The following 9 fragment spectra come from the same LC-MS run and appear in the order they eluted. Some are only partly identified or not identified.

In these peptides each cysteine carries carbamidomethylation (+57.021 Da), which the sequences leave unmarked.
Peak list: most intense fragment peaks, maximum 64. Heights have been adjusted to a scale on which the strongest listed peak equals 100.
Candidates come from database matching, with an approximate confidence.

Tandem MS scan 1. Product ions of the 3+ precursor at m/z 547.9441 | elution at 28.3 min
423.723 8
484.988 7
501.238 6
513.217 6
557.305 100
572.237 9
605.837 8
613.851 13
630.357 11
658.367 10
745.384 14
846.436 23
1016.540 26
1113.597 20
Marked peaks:
ion	m/z
y5	630.36
y6	745.38
y7	846.44
y7^2+	423.72
y9	1016.54
y10	1113.60
y10^2+	557.31
y11^2+	613.85
ID: GENDLPGLTDTEKPR - 0.90
Share of listed intensity explained: 82%
Measured neutral mass: 1640.810 Da

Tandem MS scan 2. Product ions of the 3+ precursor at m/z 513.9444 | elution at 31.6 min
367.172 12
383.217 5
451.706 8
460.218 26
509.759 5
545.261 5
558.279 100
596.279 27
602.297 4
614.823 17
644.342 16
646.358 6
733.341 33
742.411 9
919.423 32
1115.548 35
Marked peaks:
ion	m/z
y5	596.28
y6	733.34
y6^2+	367.17
y7	919.42
y7^2+	460.22
y8^2+	509.76
y9	1115.55
y9^2+	558.28
y10^2+	614.82
y7-NH3^2+	451.71
ID: ITPLPVWHGSNYR - 0.90
Share of listed intensity explained: 87%
Measured neutral mass: 1538.811 Da

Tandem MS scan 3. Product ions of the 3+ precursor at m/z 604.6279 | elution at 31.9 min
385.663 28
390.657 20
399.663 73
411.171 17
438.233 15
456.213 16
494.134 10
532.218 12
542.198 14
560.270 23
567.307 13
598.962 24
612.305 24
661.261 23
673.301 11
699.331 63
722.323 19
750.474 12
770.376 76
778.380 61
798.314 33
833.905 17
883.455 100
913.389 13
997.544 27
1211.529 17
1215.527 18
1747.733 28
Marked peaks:
ion	m/z
y4	438.23
y6	612.31
y7	699.33
y8	770.38
y9	883.46
y11^2+	567.31
y15^2+	778.38
y16-NH3^2+	833.91
b4-H2O	411.17
b6-H2O	661.26
b7-H2O	798.31
b7-H2O^2+	399.66
b8-H2O^2+	456.21
precursor-NH3^3+	598.96
ID: QQGDYSHILASSSSFGK - 0.90
Share of listed intensity explained: 69%
Measured neutral mass: 1810.862 Da

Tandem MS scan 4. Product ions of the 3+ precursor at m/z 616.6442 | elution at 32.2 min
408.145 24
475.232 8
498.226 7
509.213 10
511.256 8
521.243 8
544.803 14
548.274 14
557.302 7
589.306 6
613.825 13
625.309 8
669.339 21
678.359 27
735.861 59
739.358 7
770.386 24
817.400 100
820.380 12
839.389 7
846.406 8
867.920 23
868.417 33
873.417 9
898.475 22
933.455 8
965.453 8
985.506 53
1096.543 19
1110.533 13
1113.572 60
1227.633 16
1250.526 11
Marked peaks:
ion	m/z
y5	669.34
y6	770.39
y7	898.48
y8	985.51
y9	1113.57
y10^2+	613.83
y11^2+	678.36
y12^2+	735.86
y13^2+	817.40
y14^2+	867.92
y9-NH3	1096.54
y9-H2O^2+	548.27
b7-NH3	846.41
internal-YDE	408.15
y14^2+ isotope	868.42
ID: LTYDEIQSKTYMEVK - 0.99
Share of listed intensity explained: 75%
Measured neutral mass: 1846.911 Da

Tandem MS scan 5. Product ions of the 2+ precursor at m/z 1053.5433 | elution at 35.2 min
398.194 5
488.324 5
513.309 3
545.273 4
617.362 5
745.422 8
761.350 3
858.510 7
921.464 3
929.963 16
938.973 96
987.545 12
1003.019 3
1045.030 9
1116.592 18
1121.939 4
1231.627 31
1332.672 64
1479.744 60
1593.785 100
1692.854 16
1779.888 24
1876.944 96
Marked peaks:
ion	m/z
y4	488.32
y5	617.36
y6	745.42
y7	858.51
y8	987.55
y9	1116.59
y10	1231.63
y11	1332.67
y12	1479.74
y13	1593.79
y14	1692.85
y15	1779.89
y16	1876.94
y16^2+	938.97
y17^2+	1003.02
b5	513.31
y16-H2O^2+	929.96
precursor-NH3^2+	1045.03
internal-PSVNF	545.27
ID: TKPSVNFTDEEIQELTVR - 0.99
Share of listed intensity explained: 97%
Measured neutral mass: 2105.072 Da

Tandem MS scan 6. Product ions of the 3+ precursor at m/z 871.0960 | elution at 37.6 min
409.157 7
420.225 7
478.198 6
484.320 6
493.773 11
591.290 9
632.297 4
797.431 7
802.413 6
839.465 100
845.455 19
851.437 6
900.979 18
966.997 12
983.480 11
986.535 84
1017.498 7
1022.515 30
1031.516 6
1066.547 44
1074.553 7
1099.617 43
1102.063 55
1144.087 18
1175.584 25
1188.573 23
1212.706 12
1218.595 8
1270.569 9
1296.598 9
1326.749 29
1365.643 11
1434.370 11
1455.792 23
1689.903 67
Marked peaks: -
ID: unidentified
Measured neutral mass: 2610.266 Da

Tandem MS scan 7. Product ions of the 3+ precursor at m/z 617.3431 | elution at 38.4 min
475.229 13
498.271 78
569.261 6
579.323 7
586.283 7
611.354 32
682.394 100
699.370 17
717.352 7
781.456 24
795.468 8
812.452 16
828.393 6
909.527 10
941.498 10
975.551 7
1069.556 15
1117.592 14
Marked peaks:
ion	m/z
y4	498.27
y5	611.35
y6	682.39
y7	781.46
y8	909.53
b6	699.37
b7	812.45
b8	941.50
b9	1069.56
ID: LELQQSLEQVALPEPR - 0.90
Share of listed intensity explained: 80%
Measured neutral mass: 1849.007 Da

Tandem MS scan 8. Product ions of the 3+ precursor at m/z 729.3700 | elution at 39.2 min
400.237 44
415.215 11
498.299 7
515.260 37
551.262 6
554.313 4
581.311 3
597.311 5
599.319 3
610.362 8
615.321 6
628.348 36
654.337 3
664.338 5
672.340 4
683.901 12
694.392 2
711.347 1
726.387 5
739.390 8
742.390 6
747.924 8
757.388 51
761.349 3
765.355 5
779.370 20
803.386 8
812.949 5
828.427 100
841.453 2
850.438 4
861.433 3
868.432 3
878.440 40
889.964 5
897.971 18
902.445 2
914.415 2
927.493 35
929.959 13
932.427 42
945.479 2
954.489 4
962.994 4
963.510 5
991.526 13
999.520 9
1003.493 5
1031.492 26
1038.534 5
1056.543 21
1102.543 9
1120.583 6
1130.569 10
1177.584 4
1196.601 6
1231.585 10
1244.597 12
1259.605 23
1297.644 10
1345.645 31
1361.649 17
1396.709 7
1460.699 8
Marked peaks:
ion	m/z
y4	400.24
y5	515.26
y6	628.35
y7	757.39
y8	828.43
y9	927.49
y10	1056.54
y12	1244.60
y13	1345.65
y18^2+	929.96
b7	742.39
b8	841.45
b10	999.52
b11	1130.57
b12	1259.61
y10-H2O	1038.53
internal-PGM[Oxidation]IVT	615.32
ID: EVVPGM[Oxidation]IVTGMEVAEIDGAPR - 0.98
Share of listed intensity explained: 53%
Measured neutral mass: 2185.088 Da

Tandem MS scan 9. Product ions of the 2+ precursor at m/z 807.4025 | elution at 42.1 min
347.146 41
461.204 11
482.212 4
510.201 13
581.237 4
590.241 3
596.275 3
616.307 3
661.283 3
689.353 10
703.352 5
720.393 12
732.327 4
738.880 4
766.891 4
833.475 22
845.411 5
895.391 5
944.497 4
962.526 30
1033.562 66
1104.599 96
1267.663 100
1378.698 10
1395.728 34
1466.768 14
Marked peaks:
ion	m/z
y9	1033.56
y10	1104.60
y13	1466.77
b4	510.20
b5	581.24
a4	482.21
ID: M[Oxidation]TNFASKNKAAQMR - 0.60; or something else - 0.40
Measured neutral mass: 1612.790 Da

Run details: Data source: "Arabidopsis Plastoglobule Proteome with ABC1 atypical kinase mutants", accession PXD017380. Source organism: Arabidopsis thaliana. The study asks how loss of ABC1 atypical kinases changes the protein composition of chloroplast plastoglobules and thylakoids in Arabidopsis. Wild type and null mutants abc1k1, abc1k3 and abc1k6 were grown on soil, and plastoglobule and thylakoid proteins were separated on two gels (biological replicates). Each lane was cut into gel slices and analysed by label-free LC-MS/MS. Sample details: strain: Col-0; time: 2.5 weeks growth; medium: soil, 16 hour photoperiod. Proteolysis was carried out with trypsin. Instrument: Q Exactive.